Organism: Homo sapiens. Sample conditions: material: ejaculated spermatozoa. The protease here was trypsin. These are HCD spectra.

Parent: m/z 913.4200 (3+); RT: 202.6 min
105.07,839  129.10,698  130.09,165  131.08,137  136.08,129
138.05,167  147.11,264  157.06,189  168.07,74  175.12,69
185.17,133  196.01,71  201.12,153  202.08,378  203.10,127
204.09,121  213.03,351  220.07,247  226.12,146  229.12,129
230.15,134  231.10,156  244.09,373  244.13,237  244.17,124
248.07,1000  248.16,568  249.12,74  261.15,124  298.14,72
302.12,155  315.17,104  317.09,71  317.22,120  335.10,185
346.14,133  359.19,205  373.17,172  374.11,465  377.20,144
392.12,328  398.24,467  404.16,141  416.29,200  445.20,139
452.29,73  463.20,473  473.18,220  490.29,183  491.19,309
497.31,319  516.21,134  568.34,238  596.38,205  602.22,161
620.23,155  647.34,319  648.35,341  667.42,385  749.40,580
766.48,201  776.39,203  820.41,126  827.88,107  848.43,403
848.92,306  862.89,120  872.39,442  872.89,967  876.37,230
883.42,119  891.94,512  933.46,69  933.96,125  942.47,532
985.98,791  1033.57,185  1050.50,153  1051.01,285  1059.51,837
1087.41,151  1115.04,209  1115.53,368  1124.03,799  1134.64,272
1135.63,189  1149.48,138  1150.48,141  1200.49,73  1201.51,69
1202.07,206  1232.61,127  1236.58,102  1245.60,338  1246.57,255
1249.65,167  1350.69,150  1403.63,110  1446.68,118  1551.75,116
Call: SC(+57.02)SGVEFSTSGSSNTDTGKVTGTLETK as its M+1 isotope
Estimated confidence: fairly confident, 90%
PTMs: carbamidomethylation on C2; Elemental formula: C110H181N31O48S; Calculated monoisotopic mass: 2736.2396 Da; Protein: Non-selective voltage-gated ion channel VDAC2 (VDAC2, P45880); Location: 46-72; Organism: Homo sapiens
What each peak is:
129.10: y1-H2O+
130.09: y1-NH3+
147.11: y1+
201.12: int VT
202.08: int SN
203.10: int ET-CO
220.07: a2+
226.12: int SGV-H2O
229.12: int VE
230.15: y2-H2O+
231.10: int ET
244.13: int SGV
248.07: b2+
248.16: y2+
317.09: b3-H2O+
335.10: b3+
359.19: y3-H2O+
373.17: int SGVE
374.11: b4-H2O+
377.20: y3+
392.12: b4+
404.16: int C(+57.02)SGV
463.20: a5+
473.18: b5-H2O+
490.29: y4+
491.19: b5+
602.22: b6-H2O+
620.23: b6+
648.35: y6+
749.40: y7+
776.39: y15++
848.43: y17++
883.42: y18-NH3++
891.94: y18++
933.46: y19-H2O++
933.96: y19-NH3++
942.47: y19++
985.98: y20++
1050.50: y21-H2O++
1051.01: y21-NH3++
1059.51: y21++
1115.04: y22-H2O++
1115.53: y22-NH3++
1124.03: y22++
1134.64: y11+
1202.07: y24++
1236.58: y25-H2O++
1245.60: y25++
1249.65: y12+
1350.69: y13+